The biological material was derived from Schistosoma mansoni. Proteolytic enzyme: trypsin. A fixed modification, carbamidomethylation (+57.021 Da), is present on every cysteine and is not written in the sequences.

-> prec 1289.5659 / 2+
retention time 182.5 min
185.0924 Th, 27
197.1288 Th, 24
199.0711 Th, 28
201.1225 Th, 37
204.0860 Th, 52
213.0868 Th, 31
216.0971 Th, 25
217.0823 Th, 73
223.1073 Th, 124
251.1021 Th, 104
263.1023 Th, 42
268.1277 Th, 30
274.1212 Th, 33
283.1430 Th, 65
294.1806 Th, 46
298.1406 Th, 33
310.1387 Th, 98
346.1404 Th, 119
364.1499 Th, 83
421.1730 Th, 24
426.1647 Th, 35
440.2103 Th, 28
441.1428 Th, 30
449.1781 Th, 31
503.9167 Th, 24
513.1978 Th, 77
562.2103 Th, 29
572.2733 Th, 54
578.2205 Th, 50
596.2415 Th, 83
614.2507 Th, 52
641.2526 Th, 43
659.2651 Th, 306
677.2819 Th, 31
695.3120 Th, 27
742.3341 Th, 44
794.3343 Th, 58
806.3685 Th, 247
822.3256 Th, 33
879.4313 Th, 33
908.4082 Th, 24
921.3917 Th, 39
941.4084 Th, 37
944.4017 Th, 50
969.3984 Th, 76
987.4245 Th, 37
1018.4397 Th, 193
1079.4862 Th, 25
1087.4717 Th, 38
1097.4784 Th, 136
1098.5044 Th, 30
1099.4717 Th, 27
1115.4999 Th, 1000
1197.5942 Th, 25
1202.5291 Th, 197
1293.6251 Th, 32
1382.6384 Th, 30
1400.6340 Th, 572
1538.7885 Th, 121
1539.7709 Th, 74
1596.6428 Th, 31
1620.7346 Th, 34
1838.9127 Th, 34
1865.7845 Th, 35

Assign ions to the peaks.
294.1806: y2
572.2733: y4
806.3685: y6
921.3917: y7
1018.4397: y8
1115.4999: y9
1202.5291: y10
1400.6340: y12
1620.7346: y14
251.1021: b2
513.1978: b4
614.2507: b5
440.2103: y3-NH3
1097.4784: y9-H2O
1382.6384: y12-H2O
596.2415: b5-H2O
695.3120: b6-H2O
223.1073: a2
185.0924: internal SP
199.0711: internal DT-H2O
201.1225: internal TV
213.0868: internal PD
216.0971: internal SAG
217.0823: internal DT
263.1023: internal FD
310.1387: internal PPD
346.1404: internal FDT-H2O
364.1499: internal FDT
426.1647: internal YFD
562.2103: internal PDFSD
659.2651: internal PPDFSD

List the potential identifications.
SYFDTVSSAGYPTSPPDFSDYFK
ID confidence: 0.99